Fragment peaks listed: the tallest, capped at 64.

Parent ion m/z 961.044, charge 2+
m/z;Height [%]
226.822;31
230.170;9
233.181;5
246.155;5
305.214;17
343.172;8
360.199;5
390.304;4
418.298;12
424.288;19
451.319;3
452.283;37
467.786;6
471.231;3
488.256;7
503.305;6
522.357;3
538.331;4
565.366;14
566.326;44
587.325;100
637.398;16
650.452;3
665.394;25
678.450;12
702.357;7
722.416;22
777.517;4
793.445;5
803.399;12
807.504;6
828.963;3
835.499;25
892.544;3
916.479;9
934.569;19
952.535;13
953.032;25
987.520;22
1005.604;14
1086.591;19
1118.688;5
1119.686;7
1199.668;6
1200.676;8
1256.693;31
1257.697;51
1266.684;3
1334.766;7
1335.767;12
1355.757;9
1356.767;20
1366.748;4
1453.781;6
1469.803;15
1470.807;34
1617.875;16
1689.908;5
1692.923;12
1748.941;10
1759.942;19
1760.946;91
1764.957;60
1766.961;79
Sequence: (+304.21)-FNVGLVAITDVQNAR (high)
Backbone bonds with an ion: 13 of 14
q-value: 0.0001
Measured neutral mass: 1920.073 Da
Order taken from the database: A14-R15
Marked peaks: [(246.16, "y2"), (360.20, "y3"), (488.26, "y4"), (587.33, "y5"), (702.36, "y6"), (803.40, "y7"), (916.48, "y8"), (987.52, "y9"), (1086.59, "y10"), (1199.67, "y11"), (1256.69, "y12"), (1355.76, "y13"), (1469.80, "y14"), (452.28, "b1"), (566.33, "b2"), (665.39, "b3"), (722.42, "b4"), (835.50, "b5"), (934.57, "b6"), (1005.60, "b7"), (1118.69, "b8"), (1334.77, "b10"), (343.17, "y3-NH3"), (471.23, "y4-NH3"), (424.29, "a1"), (538.33, "a2"), (637.40, "a3"), (807.50, "a5"), (952.54, "precursor-NH3^2"), (305.21, "tag ion"), (953.03, "precursor-NH3^2 iso1"), (1119.69, "b8 iso1"), (1200.68, "y11 iso1")]

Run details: Digest: trypsin. Acquisition was done on Orbitrap Fusion Lumos.